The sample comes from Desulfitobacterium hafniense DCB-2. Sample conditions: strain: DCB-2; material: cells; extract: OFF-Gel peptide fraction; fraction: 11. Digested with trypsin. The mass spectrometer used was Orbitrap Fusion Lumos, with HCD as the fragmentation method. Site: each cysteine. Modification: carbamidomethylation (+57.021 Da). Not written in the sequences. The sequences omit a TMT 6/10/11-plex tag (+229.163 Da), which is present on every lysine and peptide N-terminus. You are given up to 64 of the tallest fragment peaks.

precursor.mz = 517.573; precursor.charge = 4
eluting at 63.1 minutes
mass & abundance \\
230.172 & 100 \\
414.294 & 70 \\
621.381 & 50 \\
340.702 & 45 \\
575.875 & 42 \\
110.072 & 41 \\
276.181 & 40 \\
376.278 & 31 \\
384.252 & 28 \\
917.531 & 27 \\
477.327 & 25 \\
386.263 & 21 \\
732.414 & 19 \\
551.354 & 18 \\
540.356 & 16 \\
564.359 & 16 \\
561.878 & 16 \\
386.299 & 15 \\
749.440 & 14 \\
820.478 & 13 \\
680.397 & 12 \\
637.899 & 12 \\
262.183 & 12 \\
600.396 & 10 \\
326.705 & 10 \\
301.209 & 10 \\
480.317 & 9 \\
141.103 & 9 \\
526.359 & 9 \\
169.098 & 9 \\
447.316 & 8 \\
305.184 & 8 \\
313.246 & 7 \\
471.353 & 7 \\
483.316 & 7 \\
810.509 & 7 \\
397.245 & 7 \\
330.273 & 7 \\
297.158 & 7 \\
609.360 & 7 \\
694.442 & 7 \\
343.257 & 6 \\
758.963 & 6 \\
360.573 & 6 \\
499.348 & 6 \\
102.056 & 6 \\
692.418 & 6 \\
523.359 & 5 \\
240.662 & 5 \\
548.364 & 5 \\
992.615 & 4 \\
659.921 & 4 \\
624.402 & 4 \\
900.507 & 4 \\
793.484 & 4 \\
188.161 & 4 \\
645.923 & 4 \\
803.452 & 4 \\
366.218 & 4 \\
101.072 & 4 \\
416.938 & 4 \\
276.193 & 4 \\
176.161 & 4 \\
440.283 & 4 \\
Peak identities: 447.316 y2, 548.364 y3, 692.418 y5, 820.478 y6, 917.531 y7, 343.257 b1, 480.317 b2, 240.662 b2++, 609.360 b3, 305.184 b3++, 540.356 b5++, 360.573 b5+++, 575.875 b6++, 384.252 b6+++, 624.402 b7++, 803.452 y6-NH3, 900.507 y7-NH3, 297.158 int(APQ), 526.359 int(KAP), 600.396 int(ELK), 101.072 imm. Q, 102.056 imm. E, 110.072 imm. H, 230.172 tag ion
Proposed sequence: LHELKAPQGSTKA
Confidence: tentative, 50%
Other contenders: LHELKPAQGSTKA (doubtful, 25%); anything else (doubtful, 25%)
The peaks leave doubt about the order of one residue pair.